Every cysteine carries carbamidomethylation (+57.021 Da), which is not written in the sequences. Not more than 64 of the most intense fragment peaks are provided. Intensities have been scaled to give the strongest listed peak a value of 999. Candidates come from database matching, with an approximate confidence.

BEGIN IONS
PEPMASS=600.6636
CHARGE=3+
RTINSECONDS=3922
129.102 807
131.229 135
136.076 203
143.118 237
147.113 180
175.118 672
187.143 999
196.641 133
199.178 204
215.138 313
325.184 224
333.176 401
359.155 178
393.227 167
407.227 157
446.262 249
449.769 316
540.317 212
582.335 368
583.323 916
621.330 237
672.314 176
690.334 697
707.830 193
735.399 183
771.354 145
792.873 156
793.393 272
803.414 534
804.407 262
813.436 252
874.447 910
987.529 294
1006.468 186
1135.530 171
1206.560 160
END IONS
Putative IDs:
* KANKEELLAIDEIGEK: probable, 90%
Mods: none | Molecular formula: C78H134N20O28 | Mass error: +0.7 ppm | Explained intensity: 41% | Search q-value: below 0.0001 | Protein: DNA ligase (ligA, A0ABN3Z7M8) | Observed mass: 1798.969 Da | Order taken from the database: K1-L7, D11-E12, G14-E15
Fragment annotation: 874.447 y8, 129.102 y1-H2O, 690.334 y6, 803.414 y7, 333.176 y3, 987.529 y9, 813.436 b7, 446.262 y4, 735.399 y13-NH3 2+, 147.113 y1, 672.314 y6-H2O, 407.227 b7 2+

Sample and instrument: Taxon: Bacillus atrophaeus ATCC 9372. The digestion used trypsin. Spectra from Q Exactive HF.